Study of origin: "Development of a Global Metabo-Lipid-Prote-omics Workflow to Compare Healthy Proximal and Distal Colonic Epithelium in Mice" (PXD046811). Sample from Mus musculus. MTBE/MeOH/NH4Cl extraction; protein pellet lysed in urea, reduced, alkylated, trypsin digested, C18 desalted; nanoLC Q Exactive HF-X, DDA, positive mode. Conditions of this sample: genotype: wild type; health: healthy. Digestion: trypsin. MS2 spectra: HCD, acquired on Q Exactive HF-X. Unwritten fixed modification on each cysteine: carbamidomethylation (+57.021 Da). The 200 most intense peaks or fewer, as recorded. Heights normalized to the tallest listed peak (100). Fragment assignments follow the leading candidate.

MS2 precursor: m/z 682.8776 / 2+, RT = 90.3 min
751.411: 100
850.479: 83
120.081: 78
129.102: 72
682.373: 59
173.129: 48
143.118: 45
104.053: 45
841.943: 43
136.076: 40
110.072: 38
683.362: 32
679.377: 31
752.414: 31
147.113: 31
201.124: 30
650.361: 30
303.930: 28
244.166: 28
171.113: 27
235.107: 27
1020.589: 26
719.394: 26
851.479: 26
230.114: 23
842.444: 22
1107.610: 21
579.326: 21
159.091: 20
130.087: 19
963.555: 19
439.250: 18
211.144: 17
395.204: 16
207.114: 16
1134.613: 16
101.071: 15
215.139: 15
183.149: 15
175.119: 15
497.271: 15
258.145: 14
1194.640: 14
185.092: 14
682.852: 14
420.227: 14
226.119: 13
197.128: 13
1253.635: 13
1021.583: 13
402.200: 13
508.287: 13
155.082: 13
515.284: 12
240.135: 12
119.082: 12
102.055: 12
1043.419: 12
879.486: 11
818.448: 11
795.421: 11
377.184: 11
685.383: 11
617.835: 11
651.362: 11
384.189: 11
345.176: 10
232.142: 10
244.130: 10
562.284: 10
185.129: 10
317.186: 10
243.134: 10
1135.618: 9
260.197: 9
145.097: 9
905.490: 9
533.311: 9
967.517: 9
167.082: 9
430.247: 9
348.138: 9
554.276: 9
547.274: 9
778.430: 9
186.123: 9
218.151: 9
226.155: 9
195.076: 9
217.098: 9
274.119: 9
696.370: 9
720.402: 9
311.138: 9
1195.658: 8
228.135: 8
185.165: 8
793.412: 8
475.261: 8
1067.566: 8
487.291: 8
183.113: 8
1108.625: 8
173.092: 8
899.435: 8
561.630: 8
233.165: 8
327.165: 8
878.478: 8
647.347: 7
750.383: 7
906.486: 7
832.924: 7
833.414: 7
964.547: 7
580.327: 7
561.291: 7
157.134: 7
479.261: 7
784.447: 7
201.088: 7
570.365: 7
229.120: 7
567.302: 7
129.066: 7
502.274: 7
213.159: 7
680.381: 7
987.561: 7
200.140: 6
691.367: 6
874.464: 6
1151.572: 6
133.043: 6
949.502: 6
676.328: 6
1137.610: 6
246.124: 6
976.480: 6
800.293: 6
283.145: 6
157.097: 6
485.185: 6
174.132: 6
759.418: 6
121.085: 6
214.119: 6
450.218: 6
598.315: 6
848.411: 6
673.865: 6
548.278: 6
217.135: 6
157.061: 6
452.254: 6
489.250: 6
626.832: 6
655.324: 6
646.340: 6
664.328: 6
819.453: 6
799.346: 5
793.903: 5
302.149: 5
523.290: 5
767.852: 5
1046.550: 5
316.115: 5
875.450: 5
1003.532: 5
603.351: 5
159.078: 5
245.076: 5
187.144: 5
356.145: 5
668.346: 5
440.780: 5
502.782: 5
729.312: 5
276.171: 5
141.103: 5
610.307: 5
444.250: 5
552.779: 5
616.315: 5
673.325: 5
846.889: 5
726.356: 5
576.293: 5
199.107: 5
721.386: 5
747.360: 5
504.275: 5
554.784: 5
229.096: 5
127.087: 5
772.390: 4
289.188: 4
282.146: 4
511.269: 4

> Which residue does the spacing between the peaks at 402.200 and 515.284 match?
The residue matching the gap of 113.084 is leucine or isoleucine (L/I), residue mass 113.084.

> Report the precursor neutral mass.
Multiplying (m/z − 1.00728) by 2 gives a neutral mass of 1363.741 Da.

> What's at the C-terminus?
Arginine, symbol R.

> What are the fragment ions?
y1: 175.119
y2: 232.142
y3: 395.204
y4: 508.287
y5: 579.326
y6: 650.361
y7: 751.411
y8: 850.479
y9: 963.555
y10: 1020.589
y11: 1107.610
y12: 1194.640
b2: 171.113
b3: 258.145
b4: 345.176
b5: 402.200
b6: 515.284
y10-NH3++: 502.274
b3-H2O: 240.135
b4-H2O: 327.165
b5-H2O: 384.189
b6-H2O: 497.271
a2: 143.118
a6: 487.291
prec-H2O++: 673.865
internal TAA-H2O: 226.119
internal TAA: 244.130
imm Y: 136.076
y5 13C: 580.327
y6 13C: 651.362
y7 13C: 752.414
y8 13C: 851.479

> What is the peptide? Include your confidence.
1. GLSSGLVTAALYGR (strong)